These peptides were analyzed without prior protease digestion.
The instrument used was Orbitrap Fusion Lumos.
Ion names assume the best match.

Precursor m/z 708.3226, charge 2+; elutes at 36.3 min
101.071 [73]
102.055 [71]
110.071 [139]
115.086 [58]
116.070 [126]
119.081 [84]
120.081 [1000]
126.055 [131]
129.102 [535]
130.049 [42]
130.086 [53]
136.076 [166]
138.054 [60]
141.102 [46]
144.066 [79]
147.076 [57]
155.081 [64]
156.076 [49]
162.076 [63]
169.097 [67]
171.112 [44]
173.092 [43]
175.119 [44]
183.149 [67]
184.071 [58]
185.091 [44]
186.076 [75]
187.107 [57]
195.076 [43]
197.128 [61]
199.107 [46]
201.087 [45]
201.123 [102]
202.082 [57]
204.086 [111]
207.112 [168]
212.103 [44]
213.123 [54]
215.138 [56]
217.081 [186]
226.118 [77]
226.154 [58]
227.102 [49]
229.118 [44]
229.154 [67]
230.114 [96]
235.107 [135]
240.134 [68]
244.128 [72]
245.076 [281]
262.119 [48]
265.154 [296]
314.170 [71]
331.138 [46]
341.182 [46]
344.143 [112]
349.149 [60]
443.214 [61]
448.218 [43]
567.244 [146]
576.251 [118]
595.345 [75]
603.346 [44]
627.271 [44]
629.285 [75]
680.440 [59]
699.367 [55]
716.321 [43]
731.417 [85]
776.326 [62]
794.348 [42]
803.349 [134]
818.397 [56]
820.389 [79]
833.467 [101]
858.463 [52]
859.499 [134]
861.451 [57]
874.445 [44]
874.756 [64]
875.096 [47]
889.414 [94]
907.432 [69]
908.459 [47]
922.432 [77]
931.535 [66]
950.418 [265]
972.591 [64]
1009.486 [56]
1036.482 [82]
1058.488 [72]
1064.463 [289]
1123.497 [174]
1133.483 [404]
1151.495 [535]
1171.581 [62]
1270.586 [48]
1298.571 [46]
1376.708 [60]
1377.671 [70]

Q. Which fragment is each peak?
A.
y2 +FV 265.154
y9 1058.488
y10 +I 1171.581
b2 +DE 245.076
b5 +IDR 629.285
b6 +S 716.321
b7 +S 803.349
b8 +F 950.418
b9 +N 1064.463
b10 +S 1151.495
b10^2 576.251
b11 +F 1298.571
y4-18 448.218
b10-18 1133.483
b10-18^2 567.244
a2 217.081
a10 1123.497
int SFN-18 331.138
int SFN 349.149
immonium E 102.055
immonium F 120.081

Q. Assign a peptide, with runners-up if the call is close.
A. DEIDRSSFNSFV (0.99)